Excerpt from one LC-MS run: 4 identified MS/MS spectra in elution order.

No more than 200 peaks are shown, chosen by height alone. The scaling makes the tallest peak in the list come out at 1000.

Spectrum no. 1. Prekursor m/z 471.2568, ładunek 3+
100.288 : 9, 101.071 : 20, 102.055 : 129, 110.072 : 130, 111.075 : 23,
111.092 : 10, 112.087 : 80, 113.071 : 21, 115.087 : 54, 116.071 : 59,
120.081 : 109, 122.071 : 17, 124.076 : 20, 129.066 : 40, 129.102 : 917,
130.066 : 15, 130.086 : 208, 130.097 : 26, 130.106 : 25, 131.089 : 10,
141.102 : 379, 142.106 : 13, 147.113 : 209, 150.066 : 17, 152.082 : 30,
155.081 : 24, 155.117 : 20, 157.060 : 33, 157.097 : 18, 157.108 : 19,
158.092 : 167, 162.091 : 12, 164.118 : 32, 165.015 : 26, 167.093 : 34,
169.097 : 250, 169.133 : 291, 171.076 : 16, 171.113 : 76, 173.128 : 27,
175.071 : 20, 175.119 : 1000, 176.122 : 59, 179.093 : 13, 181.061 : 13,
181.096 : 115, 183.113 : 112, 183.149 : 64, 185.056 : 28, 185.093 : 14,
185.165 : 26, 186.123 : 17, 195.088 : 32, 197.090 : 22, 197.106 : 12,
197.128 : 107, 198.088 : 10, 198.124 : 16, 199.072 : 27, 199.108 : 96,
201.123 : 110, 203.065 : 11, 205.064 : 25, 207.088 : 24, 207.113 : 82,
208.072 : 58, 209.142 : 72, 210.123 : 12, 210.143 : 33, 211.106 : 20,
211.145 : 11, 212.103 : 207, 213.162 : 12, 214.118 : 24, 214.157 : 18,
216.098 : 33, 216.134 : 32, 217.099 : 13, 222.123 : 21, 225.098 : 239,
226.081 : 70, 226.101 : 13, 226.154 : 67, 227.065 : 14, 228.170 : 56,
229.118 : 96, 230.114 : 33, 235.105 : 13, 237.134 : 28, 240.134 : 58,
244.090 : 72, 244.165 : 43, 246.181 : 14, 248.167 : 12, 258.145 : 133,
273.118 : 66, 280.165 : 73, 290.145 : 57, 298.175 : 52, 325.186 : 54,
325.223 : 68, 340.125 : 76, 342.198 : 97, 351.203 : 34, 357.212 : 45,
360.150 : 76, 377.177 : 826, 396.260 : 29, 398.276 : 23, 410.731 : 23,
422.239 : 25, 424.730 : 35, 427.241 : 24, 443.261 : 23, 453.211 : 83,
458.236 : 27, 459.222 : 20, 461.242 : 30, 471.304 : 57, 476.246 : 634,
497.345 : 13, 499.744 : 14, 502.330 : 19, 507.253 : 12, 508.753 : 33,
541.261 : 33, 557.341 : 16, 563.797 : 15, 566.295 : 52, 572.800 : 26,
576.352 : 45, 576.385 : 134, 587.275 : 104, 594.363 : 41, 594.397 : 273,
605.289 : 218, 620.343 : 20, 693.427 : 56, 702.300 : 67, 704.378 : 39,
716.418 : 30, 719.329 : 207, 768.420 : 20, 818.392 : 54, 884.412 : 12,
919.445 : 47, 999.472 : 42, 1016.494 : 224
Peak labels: y1 +R at 175.119 | y2 +D at 290.145 | y3 +S at 377.177 | y4 +V at 476.246 | y5 +E at 605.289 | y6 +N at 719.329 | y7 +V at 818.392 | y8 +T at 919.445 | y9 +P at 1016.494 | y9(2+) at 508.753 | y10(2+) +K at 572.800 | b2 +AP at 169.097 | b4 +VK at 396.260 | b6 +PT at 594.363 | b7 +V at 693.427 | y1-H2O at 157.108 | y1-NH3 at 158.092 | y2-NH3 at 273.118 | y3-NH3 at 360.150 | y4-H2O at 458.236 | y4-NH3 at 459.222 | y4-NH3(2+) at 230.114 | y5-H2O at 587.275 | y6-NH3 at 702.300 | y9-NH3 at 999.472 | y9-H2O(2+) at 499.744 | y10-H2O(2+) at 563.797 | b6-H2O at 576.352 | a2 at 141.102 | PV-CO internal at 169.133 | PT-CO internal at 171.113 | TV-CO internal at 173.128 | SD-CO internal at 175.071 | PT-H2O internal at 181.096 | TV-H2O internal at 183.113 | SD-H2O internal at 185.056 | VN-CO internal at 186.123 | PV internal at 197.128 | PT internal at 199.108 | TV internal at 201.123 | SD internal at 203.065 | EV-H2O internal at 211.106 | VN internal at 214.118 | NE-CO internal at 216.098 | NE-H2O internal at 226.081 | KP internal at 226.154 | VK internal at 228.170 | EV internal at 229.118 | NE internal at 244.090 | PTV-H2O internal at 280.165 | PTV internal at 298.175 | PVK internal at 325.223 | PTVNE internal at 541.261 | E immonium at 102.055 | R-NH3 immonium at 112.087 | a2 iso1 at 142.106 | y1 iso1 at 176.122
Proposed peptides:
- APVKPTVNEVSDR (firm)
Modifications: none
Precursor error: +1.3 ppm
Species: Priestia megaterium

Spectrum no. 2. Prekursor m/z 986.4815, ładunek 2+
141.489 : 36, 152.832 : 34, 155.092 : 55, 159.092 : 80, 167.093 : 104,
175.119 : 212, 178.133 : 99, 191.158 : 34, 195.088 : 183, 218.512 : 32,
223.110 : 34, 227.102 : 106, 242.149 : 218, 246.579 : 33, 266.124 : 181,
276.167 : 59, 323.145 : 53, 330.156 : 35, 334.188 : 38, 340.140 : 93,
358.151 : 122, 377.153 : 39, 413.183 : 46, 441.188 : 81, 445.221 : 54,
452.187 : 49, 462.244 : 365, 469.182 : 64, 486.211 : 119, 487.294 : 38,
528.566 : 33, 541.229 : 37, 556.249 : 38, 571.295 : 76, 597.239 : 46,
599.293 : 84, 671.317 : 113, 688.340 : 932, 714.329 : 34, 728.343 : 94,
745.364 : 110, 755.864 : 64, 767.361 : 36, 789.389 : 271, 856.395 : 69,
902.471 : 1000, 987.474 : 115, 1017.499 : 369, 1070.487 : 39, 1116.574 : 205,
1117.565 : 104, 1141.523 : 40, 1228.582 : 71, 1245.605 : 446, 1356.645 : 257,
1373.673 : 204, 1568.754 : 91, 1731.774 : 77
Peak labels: y1 +R at 175.119 | y2 +T at 276.167 | y3 +W at 462.244 | y5 +PE at 688.340 | y6 +T at 789.389 | y7 +L at 902.471 | y8 +D at 1017.499 | y9 +V at 1116.574 | y10 +E at 1245.605 | y11 +Q at 1373.673 | b2 +IQ at 242.149 | b5 +YGH at 599.293 | b7 +QE at 856.395 | b9 +VD at 1070.487 | b13(2+) at 755.864 | y3-NH3 at 445.221 | y5-NH3 at 671.317 | y10-NH3 at 1228.582 | y11-NH3 at 1356.645 | a5 at 571.295 | GH-CO internal at 167.093 | GH internal at 195.088 | PE internal at 227.102 | HQ internal at 266.124 | GHQ internal at 323.145 | YGH internal at 358.151 | PEW internal at 413.183 | GHQE internal at 452.187 | QYGH internal at 486.211 | W immonium at 159.092
Proposed peptides:
- IQYGHQEVDLTPEWTR (firm)
Modifications: none
Precursor error: -0.1 ppm
Species: Priestia megaterium

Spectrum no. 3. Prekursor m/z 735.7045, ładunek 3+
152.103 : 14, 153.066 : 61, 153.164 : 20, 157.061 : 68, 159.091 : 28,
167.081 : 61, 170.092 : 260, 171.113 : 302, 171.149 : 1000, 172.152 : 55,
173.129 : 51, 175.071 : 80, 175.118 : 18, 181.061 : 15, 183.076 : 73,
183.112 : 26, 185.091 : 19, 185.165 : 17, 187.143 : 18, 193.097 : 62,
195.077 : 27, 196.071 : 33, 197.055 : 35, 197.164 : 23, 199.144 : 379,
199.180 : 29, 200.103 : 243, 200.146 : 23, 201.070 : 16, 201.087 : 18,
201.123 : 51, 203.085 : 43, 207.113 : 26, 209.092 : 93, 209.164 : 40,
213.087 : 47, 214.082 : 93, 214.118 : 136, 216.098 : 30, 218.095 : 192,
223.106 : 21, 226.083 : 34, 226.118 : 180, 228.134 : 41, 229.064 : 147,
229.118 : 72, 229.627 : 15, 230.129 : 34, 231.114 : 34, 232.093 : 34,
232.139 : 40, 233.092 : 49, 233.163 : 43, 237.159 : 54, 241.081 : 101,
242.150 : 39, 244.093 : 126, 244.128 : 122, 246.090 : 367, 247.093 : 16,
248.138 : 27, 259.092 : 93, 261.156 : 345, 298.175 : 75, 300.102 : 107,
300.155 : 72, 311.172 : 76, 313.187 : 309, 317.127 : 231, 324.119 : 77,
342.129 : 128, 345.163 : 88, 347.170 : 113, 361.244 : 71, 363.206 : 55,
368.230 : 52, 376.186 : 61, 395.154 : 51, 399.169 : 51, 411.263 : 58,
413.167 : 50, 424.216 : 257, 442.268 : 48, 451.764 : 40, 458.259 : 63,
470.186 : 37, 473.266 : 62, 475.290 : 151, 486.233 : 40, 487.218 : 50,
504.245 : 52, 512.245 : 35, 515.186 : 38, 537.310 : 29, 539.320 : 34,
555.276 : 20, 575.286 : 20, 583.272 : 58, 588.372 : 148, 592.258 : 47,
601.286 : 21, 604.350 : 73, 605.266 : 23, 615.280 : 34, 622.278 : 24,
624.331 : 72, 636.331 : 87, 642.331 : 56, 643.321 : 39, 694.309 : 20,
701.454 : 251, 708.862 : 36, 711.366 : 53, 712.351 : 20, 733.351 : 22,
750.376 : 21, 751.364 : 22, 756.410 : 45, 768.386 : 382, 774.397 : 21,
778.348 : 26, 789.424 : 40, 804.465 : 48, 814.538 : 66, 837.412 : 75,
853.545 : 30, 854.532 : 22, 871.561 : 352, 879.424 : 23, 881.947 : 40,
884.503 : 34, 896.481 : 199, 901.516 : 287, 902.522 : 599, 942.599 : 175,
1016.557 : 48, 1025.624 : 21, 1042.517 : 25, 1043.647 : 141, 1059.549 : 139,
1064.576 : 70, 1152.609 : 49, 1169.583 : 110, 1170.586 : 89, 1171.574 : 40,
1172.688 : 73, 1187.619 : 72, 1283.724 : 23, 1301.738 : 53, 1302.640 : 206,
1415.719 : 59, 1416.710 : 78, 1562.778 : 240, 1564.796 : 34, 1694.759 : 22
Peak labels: y2 +NK at 261.156 | y3 +Y at 424.216 | y4 +I at 537.310 | y5 +S at 624.331 | y6 +S at 711.366 | y7 +G at 768.386 | y8 +K at 896.481 | y9 +Y at 1059.549 | y10 +Q at 1187.619 | y11 +D at 1302.640 | y12 +L at 1415.719 | y13 +F at 1562.778 | b2 +VV at 199.144 | b3 +N at 313.187 | b6 +MAQ at 643.321 | y2-NH3 at 244.128 | y7-H2O at 750.376 | y7-NH3 at 751.364 | y7-NH3(2+) at 376.186 | y9-NH3 at 1042.517 | y10-H2O at 1169.583 | y14-NH3(2+) at 837.412 | a2 at 171.149 | GSS-H2O internal at 214.082 | GSS internal at 232.093 | NMA internal at 317.127 | AQF internal at 347.170 | QFLD internal at 504.245 | a2 iso1 at 172.152 | b2 iso1 at 200.146 | y10-H2O iso1 at 1170.586
Proposed peptides:
- VVNMAQFLDQYKGSSIYNK (firm)
Modifications: none
Precursor error: -0.9 ppm
Species: Priestia megaterium
Looks chimeric with: AVEETAGIILNTIK/2 at m/z 736.42, with b2 at 171.113 | b3 at 300.155 | y3 at 361.244 | y4 at 475.290 | y5 at 588.372 | b6 at 601.286 | y6 at 701.454 | y7 at 814.538 | y8 at 871.561 | y9 at 942.599 | y10 at 1043.647 | y11 at 1172.688

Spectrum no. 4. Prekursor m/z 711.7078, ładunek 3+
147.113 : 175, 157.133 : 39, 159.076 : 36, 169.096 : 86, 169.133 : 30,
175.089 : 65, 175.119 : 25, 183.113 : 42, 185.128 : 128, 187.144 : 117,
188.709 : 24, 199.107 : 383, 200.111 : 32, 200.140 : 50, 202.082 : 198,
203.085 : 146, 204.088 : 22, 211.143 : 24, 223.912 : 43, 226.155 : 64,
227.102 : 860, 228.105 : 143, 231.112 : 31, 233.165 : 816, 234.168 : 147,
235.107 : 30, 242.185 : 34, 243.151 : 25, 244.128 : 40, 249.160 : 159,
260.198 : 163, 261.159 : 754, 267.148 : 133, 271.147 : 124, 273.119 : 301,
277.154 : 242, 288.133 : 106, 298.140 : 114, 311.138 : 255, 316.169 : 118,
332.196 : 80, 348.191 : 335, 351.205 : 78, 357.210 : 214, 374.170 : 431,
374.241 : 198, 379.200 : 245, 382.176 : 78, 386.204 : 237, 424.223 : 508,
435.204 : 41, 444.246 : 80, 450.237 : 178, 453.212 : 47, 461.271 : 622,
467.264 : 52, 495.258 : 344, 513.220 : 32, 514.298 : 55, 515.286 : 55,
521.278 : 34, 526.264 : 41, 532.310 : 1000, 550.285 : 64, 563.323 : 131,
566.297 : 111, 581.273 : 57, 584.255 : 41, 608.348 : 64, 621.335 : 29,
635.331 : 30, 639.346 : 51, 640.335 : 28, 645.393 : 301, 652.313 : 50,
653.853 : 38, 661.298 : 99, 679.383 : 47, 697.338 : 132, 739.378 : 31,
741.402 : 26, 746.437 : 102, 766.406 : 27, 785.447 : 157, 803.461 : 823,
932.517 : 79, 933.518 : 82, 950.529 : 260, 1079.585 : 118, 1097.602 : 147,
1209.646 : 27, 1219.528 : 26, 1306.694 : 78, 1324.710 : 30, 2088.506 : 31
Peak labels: y1 +K at 147.113 | y2 +L at 260.198 | y3 +N at 374.241 | y4 +S at 461.271 | y5 +A at 532.310 | y6 +I at 645.393 | y7 +T at 746.437 | y8 +G at 803.461 | y9 +F at 950.529 | y10 +F at 1097.602 | b2 +IF at 261.159 | b3 +Y at 424.223 | b5 +LA at 608.348 | b6 +M at 739.378 | y2-H2O at 242.185 | y3-NH3 at 357.210 | y4-NH3 at 444.246 | y5-H2O at 514.298 | y5-NH3 at 515.286 | y8-H2O at 785.447 | y9-H2O at 932.517 | y10-H2O at 1079.585 | b2-H2O at 243.151 | a2 at 233.165 | LA-CO internal at 157.133 | GT internal at 159.076 | AP internal at 169.096 | AM-CO internal at 175.089 | LA internal at 185.128 | PE-CO internal at 199.107 | SN internal at 202.082 | AM internal at 203.085 | PE internal at 227.102 | YL-CO internal at 249.160 | ASN internal at 273.119 | YL internal at 277.154 | APE internal at 298.140 | FY internal at 311.138 | LAM internal at 316.169 | YLA internal at 348.191 | PEF internal at 374.170 | IASN internal at 386.204 | FFGT internal at 453.212 | FYLA internal at 495.258 | PE-CO internal iso1 at 200.111 | AM internal iso1 at 204.088 | PE internal iso1 at 228.105 | a2 iso1 at 234.168 | y9-H2O iso1 at 933.518
Proposed peptides:
- IFYLAMAPEFFGTIASNLK (firm)
Modifications: none
Precursor error: -0.0 ppm

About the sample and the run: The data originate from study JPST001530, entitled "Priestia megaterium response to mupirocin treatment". The biological material was derived from Priestia megaterium NBRC 15308 = ATCC 14581. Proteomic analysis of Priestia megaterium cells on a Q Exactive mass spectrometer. Experimental condition: strain: NBRC 15308 (ATCC 14581). Proteolytic enzyme: trypsin. Which instrument? Q Exactive.